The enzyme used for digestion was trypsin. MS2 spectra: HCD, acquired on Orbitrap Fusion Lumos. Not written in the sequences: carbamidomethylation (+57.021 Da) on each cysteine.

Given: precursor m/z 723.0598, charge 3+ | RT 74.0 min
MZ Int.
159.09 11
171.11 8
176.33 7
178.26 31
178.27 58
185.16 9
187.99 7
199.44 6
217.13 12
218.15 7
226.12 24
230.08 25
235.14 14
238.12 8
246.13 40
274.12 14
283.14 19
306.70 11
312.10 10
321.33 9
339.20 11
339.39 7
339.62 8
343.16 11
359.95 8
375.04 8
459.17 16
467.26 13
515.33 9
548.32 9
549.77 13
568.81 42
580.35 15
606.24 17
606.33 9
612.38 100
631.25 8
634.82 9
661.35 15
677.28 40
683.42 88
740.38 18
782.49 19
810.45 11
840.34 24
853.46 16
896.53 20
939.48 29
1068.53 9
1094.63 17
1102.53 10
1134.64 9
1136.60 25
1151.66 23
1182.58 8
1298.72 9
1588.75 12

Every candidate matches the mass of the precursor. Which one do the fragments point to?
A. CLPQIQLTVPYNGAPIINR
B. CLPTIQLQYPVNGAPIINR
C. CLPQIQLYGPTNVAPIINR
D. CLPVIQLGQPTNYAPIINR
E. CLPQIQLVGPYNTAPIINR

C
The number of matched b and y ions is 7 for A, 5 for B, 11 for C, 5 for D and 7 for E.

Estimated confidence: 99%
Peak annotations: y4 (515.33), y5 (612.38), y5^2+ (306.70), y6 (683.42), y7 (782.49), y8 (896.53), y10 (1094.63), y11 (1151.66), b2 (274.12), b6 (740.38), b7 (853.46), a2 (246.13), int LPQ (339.20), int PQIQ (467.26), int PQIQL (580.35)